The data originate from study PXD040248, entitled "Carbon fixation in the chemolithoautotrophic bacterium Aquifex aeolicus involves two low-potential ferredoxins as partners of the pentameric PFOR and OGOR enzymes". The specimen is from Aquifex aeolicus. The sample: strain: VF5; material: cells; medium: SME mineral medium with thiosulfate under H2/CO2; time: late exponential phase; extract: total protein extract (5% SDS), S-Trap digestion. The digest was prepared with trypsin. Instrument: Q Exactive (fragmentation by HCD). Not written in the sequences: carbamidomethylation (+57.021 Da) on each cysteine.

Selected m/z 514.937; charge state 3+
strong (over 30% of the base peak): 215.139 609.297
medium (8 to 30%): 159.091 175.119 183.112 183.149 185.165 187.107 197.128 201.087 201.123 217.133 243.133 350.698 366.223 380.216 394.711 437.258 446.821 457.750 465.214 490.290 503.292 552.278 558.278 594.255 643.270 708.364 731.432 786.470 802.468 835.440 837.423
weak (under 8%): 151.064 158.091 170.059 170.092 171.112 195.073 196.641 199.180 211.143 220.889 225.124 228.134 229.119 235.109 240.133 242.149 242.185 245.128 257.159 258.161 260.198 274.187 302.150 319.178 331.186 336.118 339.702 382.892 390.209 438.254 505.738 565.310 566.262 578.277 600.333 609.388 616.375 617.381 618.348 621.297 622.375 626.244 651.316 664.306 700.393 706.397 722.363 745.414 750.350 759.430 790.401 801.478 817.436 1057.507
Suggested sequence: LKPFGYEVGDYVR
Conf.: 0.99
Modifications: none
Formula: C73H107N17O20
Theoretical neutral mass: 1541.7878 Da
Cleavages seen: 9 of 12
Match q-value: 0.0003
Source protein: Uncharacterized protein (aq_1773, O67649)
Location: 190-202
Organism: Aquifex aeolicus
Residues the ladder does not order: L1-K2, P3-F4, G5-Y6
Peaks accounted for:
y1 +R 175.119
y2 +V 274.187
y3 +Y 437.258
y4 +D 552.278
y5 +G 609.297
y6 +V 708.364
y7 +E 837.423
y9 +GY 1057.507
y11++ +PF 651.316
b2 +LK 242.185
b6 706.397
b7 +E 835.440
y1-NH3 158.091
y2-NH3 257.159
b7-H2O 817.436
internal-PFG 302.150
internal-GDY 336.118
internal-PFGY 465.214
internal-PFGYE 594.255
Likely also present: NAQEAEVALQTLEK (3+), giving y4 490.290, y5 618.348, b6 643.270, y6 731.432, y7 802.468